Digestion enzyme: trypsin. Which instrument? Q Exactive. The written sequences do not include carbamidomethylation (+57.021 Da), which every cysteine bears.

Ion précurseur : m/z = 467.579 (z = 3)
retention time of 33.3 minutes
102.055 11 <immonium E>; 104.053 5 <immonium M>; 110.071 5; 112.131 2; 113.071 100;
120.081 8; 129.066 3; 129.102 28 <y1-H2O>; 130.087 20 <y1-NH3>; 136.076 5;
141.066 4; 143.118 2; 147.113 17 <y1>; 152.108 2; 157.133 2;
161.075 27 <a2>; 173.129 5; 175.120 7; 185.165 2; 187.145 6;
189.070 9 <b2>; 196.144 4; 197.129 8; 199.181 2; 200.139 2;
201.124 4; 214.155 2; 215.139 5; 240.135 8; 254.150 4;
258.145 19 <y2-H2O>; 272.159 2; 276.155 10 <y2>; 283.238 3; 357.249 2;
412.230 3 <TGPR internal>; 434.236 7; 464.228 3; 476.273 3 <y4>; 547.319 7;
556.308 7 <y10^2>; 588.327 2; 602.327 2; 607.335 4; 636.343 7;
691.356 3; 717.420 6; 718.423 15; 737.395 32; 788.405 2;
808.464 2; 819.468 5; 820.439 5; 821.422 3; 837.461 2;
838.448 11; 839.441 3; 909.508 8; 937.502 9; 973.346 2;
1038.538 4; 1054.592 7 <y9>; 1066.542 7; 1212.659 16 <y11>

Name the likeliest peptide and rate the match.
GMTGPRPLDTVEK, confident

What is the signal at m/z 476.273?
mz=476.273; ion=y4; description=the last 4 residues (TVEK), charge 1+